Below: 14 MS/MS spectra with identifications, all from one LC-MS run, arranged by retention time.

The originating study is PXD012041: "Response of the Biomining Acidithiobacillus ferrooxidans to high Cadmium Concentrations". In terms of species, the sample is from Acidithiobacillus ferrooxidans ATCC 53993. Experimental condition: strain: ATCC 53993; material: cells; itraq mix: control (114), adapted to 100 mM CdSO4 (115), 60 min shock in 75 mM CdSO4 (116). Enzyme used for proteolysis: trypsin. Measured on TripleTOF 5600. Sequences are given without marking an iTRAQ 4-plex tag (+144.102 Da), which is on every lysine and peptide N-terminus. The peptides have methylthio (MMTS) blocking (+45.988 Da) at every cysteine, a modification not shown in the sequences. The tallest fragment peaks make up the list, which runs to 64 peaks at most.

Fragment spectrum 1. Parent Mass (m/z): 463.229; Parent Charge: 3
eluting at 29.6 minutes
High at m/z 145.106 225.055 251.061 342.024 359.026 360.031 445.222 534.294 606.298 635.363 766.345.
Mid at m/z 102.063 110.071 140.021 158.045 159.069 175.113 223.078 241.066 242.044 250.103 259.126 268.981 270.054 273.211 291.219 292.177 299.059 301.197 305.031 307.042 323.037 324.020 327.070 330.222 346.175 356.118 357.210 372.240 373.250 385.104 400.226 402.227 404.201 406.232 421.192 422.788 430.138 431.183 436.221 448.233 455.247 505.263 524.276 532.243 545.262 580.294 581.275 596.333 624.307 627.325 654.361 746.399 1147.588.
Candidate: FSSGTETAGKD - highly likely
PTMs: only the fixed ones | Calculated mass: 1386.6871 Da
Marked peaks:
* 292.177 = b1
* 448.233 = b3-H2O
* 534.294 = y4
* 606.298 = b5-H2O
* 624.307 = b5

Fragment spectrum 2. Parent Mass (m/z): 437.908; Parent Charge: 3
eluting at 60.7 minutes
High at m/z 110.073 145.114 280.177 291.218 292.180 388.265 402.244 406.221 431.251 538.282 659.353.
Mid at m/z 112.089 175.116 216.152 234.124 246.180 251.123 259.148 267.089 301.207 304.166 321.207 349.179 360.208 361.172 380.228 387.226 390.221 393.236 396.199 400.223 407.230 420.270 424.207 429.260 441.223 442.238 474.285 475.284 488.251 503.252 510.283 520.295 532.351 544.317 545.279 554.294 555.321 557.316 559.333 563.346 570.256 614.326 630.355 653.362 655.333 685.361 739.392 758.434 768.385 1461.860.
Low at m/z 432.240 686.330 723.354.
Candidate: NTALDVLHER - almost certain
PTMs: only the fixed ones | Calculated mass: 1310.7064 Da
Marked peaks:
* 110.073 = imm H
* 175.116 = y1
* 259.148 = b1
* 432.240 = y7-H2O^2
* 441.223 = y3
* 544.317 = b4
* 554.294 = y4
* 653.362 = y5
* 768.385 = y6

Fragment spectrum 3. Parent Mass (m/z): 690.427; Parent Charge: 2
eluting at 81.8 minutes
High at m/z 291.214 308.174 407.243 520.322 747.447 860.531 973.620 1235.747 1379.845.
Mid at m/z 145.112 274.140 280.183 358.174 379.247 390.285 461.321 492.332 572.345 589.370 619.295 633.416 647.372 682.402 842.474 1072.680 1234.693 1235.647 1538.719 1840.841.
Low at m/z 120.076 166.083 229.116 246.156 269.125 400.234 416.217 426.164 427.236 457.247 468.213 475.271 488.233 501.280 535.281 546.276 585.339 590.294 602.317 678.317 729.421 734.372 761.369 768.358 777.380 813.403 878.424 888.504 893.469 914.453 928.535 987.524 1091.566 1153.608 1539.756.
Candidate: YVIIGTQAVK - almost certain
PTMs: only the fixed ones | Calculated mass: 1378.8428 Da
Marked peaks:
* 280.183 = a1
* 291.214 = y1
* 308.174 = b1
* 358.174 = int GTQA
* 379.247 = a2
* 390.285 = y2
* 407.243 = b2
* 461.321 = y3
* 492.332 = a3
* 520.322 = b3
* 572.345 = y4-NH3
* 589.370 = y4
* 633.416 = b4
* 747.447 = y6
* 860.531 = y7
* 973.620 = y8
* 1072.680 = y9
* 1379.845 = prec

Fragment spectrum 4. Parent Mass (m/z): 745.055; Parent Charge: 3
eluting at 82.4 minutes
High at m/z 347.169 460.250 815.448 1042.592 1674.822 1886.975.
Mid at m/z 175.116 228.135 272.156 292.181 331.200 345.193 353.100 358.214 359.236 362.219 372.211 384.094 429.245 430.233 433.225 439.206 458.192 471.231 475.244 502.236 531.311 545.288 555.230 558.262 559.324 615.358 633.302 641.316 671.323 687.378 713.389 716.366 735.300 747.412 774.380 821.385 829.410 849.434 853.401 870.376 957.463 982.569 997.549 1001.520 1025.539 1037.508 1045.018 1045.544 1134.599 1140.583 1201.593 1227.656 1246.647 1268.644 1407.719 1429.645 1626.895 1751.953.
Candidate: SDLVQNFQDARPSSAGAGLR - highly likely
PTMs: only the fixed ones | Calculated mass: 2232.1369 Da
Marked peaks:
* 175.116 = y1
* 347.169 = b2
* 460.250 = b3
* 471.231 = int QDAR
* 559.324 = b4
* 687.378 = b5
* 815.448 = y9
* 829.410 = y16-NH3^2
* 1001.520 = y19^2
* 1025.539 = y11-NH3
* 1042.592 = y11
* 1140.583 = y12-NH3
* 1268.644 = y13-NH3
* 1674.822 = y16
* 1886.975 = y18

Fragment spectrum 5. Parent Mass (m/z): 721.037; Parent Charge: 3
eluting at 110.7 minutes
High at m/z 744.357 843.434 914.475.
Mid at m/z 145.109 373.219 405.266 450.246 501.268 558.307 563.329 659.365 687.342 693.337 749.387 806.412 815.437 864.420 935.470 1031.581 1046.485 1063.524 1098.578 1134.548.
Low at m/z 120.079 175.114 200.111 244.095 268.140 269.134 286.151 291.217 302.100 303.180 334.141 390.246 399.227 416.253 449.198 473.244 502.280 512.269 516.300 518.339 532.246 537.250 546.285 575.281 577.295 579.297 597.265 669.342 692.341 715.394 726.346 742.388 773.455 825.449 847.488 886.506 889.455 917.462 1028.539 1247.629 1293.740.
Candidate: LDQGEGVALAQADGEFLQR - almost certain
PTMs: only the fixed ones | Calculated mass: 2160.0933 Da
Marked peaks:
* 120.079 = imm F
* 145.109 = intact tag
* 286.151 = y2-NH3
* 302.100 = int DGE
* 303.180 = y2
* 334.141 = int GEF
* 373.219 = b2
* 399.227 = y3-NH3
* 558.307 = b4
* 563.329 = y4
* 669.342 = b5-H2O
* 687.342 = b5
* 726.346 = b6-H2O
* 744.357 = b6
* 749.387 = y6
* 815.437 = a7
* 843.434 = b7
* 864.420 = y7
* 914.475 = b8
* 917.462 = y8-H2O
* 935.470 = y8
* 1046.485 = y9-NH3
* 1063.524 = y9
* 1098.578 = b10
* 1134.548 = y10
* 1247.629 = y11

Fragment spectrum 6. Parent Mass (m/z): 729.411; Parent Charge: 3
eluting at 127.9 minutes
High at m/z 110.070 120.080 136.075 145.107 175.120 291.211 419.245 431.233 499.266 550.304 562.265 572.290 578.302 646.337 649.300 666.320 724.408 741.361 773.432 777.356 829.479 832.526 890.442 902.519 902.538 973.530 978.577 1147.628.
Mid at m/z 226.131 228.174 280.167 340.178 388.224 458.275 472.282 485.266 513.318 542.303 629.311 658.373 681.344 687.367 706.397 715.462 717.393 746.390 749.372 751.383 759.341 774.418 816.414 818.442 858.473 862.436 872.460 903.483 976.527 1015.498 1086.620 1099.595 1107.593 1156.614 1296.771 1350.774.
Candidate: TSNDSQIPILTVSALNAAAR - highly likely
PTMs: only the fixed ones | Calculated mass: 2185.1824 Da
Marked peaks:
* 175.120 = y1
* 419.245 = a3
* 562.265 = b4
* 649.300 = b5
* 759.341 = b6-H2O
* 773.432 = y8
* 777.356 = b6
* 890.442 = b7
* 973.530 = y10
* 1086.620 = y11
* 1296.771 = y13

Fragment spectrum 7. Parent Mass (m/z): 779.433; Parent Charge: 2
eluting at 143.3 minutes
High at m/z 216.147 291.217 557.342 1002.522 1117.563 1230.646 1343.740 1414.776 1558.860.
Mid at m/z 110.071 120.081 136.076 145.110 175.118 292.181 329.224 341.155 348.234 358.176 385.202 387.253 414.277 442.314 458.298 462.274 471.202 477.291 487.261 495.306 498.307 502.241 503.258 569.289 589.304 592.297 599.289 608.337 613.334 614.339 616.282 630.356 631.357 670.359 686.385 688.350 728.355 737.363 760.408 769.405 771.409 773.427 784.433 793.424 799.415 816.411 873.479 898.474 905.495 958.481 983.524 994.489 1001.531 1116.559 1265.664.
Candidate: AILDEIENEIVR - almost certain
PTMs: only the fixed ones | Calculated mass: 1556.8532 Da
Marked peaks:
* 145.110 = intact tag
* 175.118 = y1
* 216.147 = b1
* 329.224 = b2
* 442.314 = b3
* 498.307 = y4-H2O
* 557.342 = b4
* 613.334 = y5-NH3
* 630.356 = y5
* 686.385 = b5
* 983.524 = y8-H2O
* 1001.531 = y8
* 1116.559 = y9

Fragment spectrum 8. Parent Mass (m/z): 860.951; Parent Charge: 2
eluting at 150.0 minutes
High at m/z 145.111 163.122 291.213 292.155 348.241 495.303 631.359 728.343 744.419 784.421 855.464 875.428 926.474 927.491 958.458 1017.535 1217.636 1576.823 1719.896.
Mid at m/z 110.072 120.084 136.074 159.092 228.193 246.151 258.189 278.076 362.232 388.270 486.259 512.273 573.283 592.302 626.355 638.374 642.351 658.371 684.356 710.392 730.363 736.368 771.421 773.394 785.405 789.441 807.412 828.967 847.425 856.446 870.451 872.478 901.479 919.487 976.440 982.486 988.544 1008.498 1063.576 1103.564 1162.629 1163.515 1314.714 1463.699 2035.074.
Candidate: ICPTVPIFAEVDAR - highly likely
PTMs: only the fixed ones | Calculated mass: 1719.8810 Da
Marked peaks:
* 145.111 = intact tag
* 258.189 = b1
* 807.412 = y7
* 1017.535 = y9
* 1217.636 = y11
* 1314.714 = y12
* 1463.699 = y13

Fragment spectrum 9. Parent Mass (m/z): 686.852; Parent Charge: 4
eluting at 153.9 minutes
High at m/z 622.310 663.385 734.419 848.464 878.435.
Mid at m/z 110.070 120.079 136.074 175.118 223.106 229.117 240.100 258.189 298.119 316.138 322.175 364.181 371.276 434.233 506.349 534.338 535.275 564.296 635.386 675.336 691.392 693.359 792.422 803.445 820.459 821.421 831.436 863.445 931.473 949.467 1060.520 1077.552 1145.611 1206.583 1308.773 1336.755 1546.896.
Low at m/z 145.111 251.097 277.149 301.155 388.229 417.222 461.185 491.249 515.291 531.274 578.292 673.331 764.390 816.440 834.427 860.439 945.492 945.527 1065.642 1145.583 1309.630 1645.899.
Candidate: LLYEANPMSYLVEQAGGAASTGTTR - almost certain
PTMs: only the fixed ones | Calculated mass: 2743.3609 Da
Marked peaks:
* 136.074 = imm Y
* 175.118 = y1
* 229.117 = int VE
* 258.189 = b1
* 371.276 = b2
* 434.233 = y4
* 506.349 = a3
* 534.338 = b3
* 535.275 = y5
* 622.310 = y6
* 635.386 = a4
* 663.385 = b4
* 675.336 = y7-H2O
* 693.359 = y7
* 734.419 = b5
* 764.390 = y8
* 821.421 = y9
* 831.436 = b6-NH3
* 848.464 = b6
* 860.439 = y10-H2O
* 878.435 = y10
* 931.473 = y11-H2O
* 945.527 = b7
* 949.467 = y11
* 1060.520 = y12-NH3
* 1145.583 = b9-H2O
* 1206.583 = y13
* 1309.630 = b10-NH3

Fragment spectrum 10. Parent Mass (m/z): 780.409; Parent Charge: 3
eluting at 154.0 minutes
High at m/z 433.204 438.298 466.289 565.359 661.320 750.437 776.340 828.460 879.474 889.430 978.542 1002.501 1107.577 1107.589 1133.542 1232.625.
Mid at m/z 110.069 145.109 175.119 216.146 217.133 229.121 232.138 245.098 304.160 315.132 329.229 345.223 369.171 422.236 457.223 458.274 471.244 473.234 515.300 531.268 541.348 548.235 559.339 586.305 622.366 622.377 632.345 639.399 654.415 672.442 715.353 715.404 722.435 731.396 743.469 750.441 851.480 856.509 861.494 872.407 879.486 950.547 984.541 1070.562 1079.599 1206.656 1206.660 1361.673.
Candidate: ALHVGQEVEVMILDIDEER - almost certain
PTMs: only the fixed ones | Calculated mass: 2338.1960 Da
Marked peaks:
* 110.069 = imm H
* 145.109 = intact tag
* 175.119 = y1
* 216.146 = b1
* 304.160 = y2
* 315.132 = int GQE
* 329.229 = b2
* 433.204 = y3
* 438.298 = a3
* 466.289 = b3
* 548.235 = y4
* 565.359 = b4
* 622.377 = b5
* 661.320 = y5
* 750.437 = b6
* 776.340 = y6
* 851.480 = a7
* 872.407 = y7-NH3
* 879.486 = b7
* 889.430 = y7
* 950.547 = a8
* 978.542 = b8
* 1002.501 = y8
* 1079.599 = a9
* 1107.589 = b9
* 1133.542 = y9
* 1206.660 = b10
* 1232.625 = y10
* 1361.673 = y11

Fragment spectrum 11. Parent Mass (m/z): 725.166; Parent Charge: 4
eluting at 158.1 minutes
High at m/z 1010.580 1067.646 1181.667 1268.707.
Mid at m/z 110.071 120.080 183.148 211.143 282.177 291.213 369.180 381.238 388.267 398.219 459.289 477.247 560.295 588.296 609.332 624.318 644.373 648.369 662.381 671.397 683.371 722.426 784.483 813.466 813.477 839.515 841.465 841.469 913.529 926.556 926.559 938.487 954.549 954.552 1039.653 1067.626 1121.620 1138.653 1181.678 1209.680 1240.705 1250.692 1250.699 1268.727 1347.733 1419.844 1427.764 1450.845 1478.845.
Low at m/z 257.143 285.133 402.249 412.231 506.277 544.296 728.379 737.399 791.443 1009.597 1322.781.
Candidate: SGDRPAILINSPLPLAQPELHFLVR - almost certain
PTMs: only the fixed ones | Calculated mass: 2896.6409 Da
Marked peaks:
* 110.071 = imm H
* 120.080 = imm F
* 183.148 = int PL-CO
* 211.143 = int PL
* 285.133 = int HF
* 398.219 = int LHF
* 412.231 = b7-H2O^2
* 477.247 = int PELH
* 560.295 = b4
* 624.318 = int PELHF
* 671.397 = y5
* 728.379 = b6
* 737.399 = int PELHFL
* 784.483 = y6
* 813.466 = a7
* 841.465 = b7
* 913.529 = y7
* 926.556 = a8
* 954.549 = b8
* 1010.580 = y8
* 1067.626 = b9
* 1121.620 = y9-NH3
* 1138.653 = y9
* 1181.678 = b10
* 1209.680 = y10
* 1250.699 = b11-H2O
* 1268.707 = b11
* 1322.781 = y11
* 1347.733 = b12-H2O
* 1450.845 = a13
* 1478.845 = b13

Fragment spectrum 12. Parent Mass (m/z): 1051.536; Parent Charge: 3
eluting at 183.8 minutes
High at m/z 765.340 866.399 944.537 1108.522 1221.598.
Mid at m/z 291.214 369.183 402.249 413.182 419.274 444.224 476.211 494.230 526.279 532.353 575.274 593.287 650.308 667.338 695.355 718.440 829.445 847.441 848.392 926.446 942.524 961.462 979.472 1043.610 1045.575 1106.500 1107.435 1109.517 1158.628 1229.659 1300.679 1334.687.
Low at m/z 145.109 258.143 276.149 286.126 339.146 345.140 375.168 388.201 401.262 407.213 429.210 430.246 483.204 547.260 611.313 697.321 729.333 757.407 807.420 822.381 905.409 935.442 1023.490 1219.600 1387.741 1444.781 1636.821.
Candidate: MMSVGDTLELLSTDAGSAADVPEWIQK - almost certain
PTMs: only the fixed ones | Calculated mass: 3151.5661 Da
Marked peaks:
* 145.109 = intact tag
* 276.149 = b1
* 291.214 = y1
* 345.140 = int TDAG
* 375.168 = int MSVG
* 401.262 = y2-H2O
* 402.249 = y2-NH3
* 413.182 = int PEW
* 419.274 = y2
* 476.211 = b3-H2O
* 494.230 = b3
* 532.353 = y3
* 575.274 = b4-H2O
* 593.287 = b4
* 650.308 = b5
* 718.440 = y4
* 765.340 = b6
* 848.392 = b7-H2O
* 866.399 = b7
* 944.537 = y6
* 961.462 = b8-H2O
* 979.472 = b8
* 1043.610 = y7
* 1108.522 = b9
* 1109.517 = b9 M+1
* 1158.628 = y8
* 1221.598 = b10
* 1229.659 = y9
* 1300.679 = y10
* 1334.687 = b11
* 1387.741 = y11
* 1444.781 = y12

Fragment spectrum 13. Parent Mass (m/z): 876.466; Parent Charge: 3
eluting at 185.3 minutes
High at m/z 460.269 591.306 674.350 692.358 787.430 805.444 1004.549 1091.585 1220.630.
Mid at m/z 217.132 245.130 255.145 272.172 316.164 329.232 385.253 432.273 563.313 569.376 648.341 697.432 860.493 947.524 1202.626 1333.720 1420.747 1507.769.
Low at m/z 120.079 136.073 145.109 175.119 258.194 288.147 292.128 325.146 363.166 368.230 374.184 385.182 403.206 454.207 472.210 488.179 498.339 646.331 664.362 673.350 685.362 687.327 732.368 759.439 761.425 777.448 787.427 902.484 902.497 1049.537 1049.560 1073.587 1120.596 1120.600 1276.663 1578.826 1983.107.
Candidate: LAMMTLPFASSLESGSYQAILPR - almost certain
PTMs: only the fixed ones | Calculated mass: 2626.3621 Da
Marked peaks:
* 120.079 = imm F
* 136.073 = imm Y
* 145.109 = intact tag
* 175.119 = y1
* 217.132 = int PF-CO
* 245.130 = int PF
* 255.145 = y2-NH3
* 258.194 = b1
* 272.172 = y2
* 292.128 = int YQ
* 316.164 = int PFA
* 329.232 = b2
* 363.166 = int YQA
* 368.230 = y3-NH3
* 385.253 = y3
* 432.273 = a3
* 460.269 = b3
* 498.339 = y4
* 563.313 = a4
* 569.376 = y5
* 591.306 = b4
* 664.362 = a5
* 674.350 = b5-H2O
* 692.358 = b5
* 697.432 = y6
* 777.448 = a6
* 787.430 = b6-H2O
* 805.444 = b6
* 860.493 = y7
* 902.497 = b7
* 947.524 = y8
* 1004.549 = y9
* 1049.560 = b8
* 1073.587 = y10-H2O
* 1091.585 = y10
* 1120.600 = b9
* 1202.626 = y11-H2O
* 1220.630 = y11
* 1276.663 = b11-H2O
* 1333.720 = y12
* 1420.747 = y13
* 1507.769 = y14
* 1578.826 = y15

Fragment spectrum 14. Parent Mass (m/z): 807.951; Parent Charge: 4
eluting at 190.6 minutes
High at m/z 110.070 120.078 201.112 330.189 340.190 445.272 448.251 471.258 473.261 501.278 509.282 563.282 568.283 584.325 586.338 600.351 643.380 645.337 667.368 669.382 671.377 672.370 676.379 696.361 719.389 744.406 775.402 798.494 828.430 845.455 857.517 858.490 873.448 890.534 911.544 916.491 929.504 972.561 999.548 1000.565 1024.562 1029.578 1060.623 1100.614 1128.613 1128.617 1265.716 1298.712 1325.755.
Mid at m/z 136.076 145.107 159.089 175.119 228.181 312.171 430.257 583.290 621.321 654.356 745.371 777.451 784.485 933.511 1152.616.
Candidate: AAWITPVPGGVGPMTVATLLQNTLIAAEHR - highly likely
PTMs: only the fixed ones | Calculated mass: 3227.7611 Da
Marked peaks:
* 110.070 = imm H
* 145.107 = intact tag
* 175.119 = y1
* 445.272 = a3
* 473.261 = b3
* 583.290 = y5
* 584.325 = y16^3
* 586.338 = b4
* 669.382 = b5-H2O
* 1024.562 = y9
* 1152.616 = y10
* 1265.716 = y11